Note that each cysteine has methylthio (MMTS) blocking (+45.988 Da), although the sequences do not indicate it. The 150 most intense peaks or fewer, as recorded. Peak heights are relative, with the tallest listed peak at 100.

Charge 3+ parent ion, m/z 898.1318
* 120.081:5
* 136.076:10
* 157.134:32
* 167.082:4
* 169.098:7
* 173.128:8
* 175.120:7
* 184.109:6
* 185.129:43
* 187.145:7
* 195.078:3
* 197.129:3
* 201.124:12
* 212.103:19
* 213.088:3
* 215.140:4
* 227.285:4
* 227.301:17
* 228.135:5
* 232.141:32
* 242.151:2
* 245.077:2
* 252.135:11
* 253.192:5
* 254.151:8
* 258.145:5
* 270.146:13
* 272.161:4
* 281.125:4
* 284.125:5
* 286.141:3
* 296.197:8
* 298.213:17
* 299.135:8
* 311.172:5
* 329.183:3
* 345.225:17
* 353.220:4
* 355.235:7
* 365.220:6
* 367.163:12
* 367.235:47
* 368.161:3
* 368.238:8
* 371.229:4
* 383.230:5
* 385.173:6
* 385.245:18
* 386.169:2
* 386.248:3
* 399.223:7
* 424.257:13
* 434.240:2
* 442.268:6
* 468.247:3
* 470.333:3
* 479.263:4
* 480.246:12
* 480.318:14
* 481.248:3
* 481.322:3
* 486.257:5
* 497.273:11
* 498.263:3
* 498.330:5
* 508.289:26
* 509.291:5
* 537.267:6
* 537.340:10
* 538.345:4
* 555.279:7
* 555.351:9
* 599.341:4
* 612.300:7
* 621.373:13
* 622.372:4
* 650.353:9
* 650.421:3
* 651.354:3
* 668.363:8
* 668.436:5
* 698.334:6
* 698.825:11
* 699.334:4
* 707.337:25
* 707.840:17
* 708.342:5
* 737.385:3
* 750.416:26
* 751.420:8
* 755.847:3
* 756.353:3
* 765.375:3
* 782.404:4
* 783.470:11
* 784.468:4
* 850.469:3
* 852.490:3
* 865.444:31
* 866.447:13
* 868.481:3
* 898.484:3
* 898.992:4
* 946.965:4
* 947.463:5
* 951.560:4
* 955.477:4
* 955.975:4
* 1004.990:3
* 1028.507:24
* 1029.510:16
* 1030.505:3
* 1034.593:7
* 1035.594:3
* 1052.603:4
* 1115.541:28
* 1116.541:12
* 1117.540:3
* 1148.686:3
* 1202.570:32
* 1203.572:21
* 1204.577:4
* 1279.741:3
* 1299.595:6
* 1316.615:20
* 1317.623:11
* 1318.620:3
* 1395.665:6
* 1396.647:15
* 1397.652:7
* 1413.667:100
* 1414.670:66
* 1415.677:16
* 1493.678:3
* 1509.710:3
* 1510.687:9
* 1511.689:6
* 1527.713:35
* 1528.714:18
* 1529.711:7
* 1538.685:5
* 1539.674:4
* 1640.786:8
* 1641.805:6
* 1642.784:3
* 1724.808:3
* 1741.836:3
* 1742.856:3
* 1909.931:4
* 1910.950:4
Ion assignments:
Y immonium	136.076
a2	157.134
PA internal	169.098
LS-CO internal	173.128
y1	175.120
NP-CO internal	184.109
b2	185.129
TI-CO internal	187.145
TI-H2O internal	197.129
LS internal	201.124
NP internal	212.103
DP internal	213.088
TI internal	215.140
IN internal	228.135
y2	232.141
DE internal	245.077
PAT-H2O internal	252.135
SIG internal	258.145
PAT internal	270.146
PNS-H2O internal	281.125
DPA internal	284.125
GID internal	286.141
b3	298.213
PNS internal	299.135
TIN-H2O internal	311.172
TIN internal	329.183
y3	345.225
b4-H2O	367.235
b4-H2O iso1	368.238
LSIG internal	371.229
PATI internal	383.230
DPAT internal	385.173
b4	385.245
PNSS internal	386.169
b4 iso1	386.248
IGID internal	399.223
a5	470.333
b5-H2O	480.318
b5-H2O iso1	481.322
PATIN internal	497.273
b5	498.330
y4	508.289
y4 iso1	509.291
b6-H2O	537.340
b6-H2O iso1	538.345
b6	555.351
y5	621.373
y5 iso1	622.372
b7-H2O	650.421
b7	668.436
y12-H2O++	698.334
y12-NH3++	698.825
y12++	707.337
y12++ iso1	707.840
y12++ iso2	708.342
y6	750.416
y6 iso1	751.420
y13-NH3++	755.847
y13-NH3++ iso1	756.353
b8	783.470
b8 iso1	784.468
y7	865.444
y7 iso1	866.447
y17-NH3++	946.965
y17-NH3++ iso1	947.463
b10	951.560
y17++	955.477
y17++ iso1	955.975
y8	1028.507
y8 iso1	1029.510
y8 iso2	1030.505
b11-H2O	1034.593
b11-H2O iso1	1035.594
b11	1052.603
y9	1115.541
y9 iso1	1116.541
y9 iso2	1117.540
y10	1202.570
y10 iso1	1203.572
y10 iso2	1204.577
y11-NH3	1299.595
y11	1316.615
y11 iso1	1317.623
y11 iso2	1318.620
y12-H2O	1395.665
y12-NH3	1396.647
y12-NH3 iso1	1397.652
y12	1413.667
y12 iso1	1414.670
y12 iso2	1415.677
y13-H2O	1509.710
y13-NH3	1510.687
y13-NH3 iso1	1511.689
y13	1527.713
y13 iso1	1528.714
y13 iso2	1529.711
y14	1640.786
y15-NH3	1724.808
y15	1741.836
y17	1909.931
y17 iso1	1910.950
ID: ALLSIGIDPATINPNSSYDELYIGR
Match confidence: firm, 99%
Monoisotopic mass: 2691.3756 Da
Precursor mass error: -0.7 ppm
Share of listed intensity explained: 83%

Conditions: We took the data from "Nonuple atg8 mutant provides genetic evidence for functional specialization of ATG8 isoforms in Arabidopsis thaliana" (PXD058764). Derived from Arabidopsis thaliana. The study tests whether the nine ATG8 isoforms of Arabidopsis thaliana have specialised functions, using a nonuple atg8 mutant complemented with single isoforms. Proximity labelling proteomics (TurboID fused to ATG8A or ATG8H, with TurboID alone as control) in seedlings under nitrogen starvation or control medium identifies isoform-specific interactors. Sample details: strain: Col-0; material: seedlings, 7-day-old; extract: streptavidin pull-down of biotinylated proteins, on-bead trypsin digest. Proteolytic enzyme: trypsin. The instrument was Orbitrap Exploris 480, and the fragmentation method was HCD.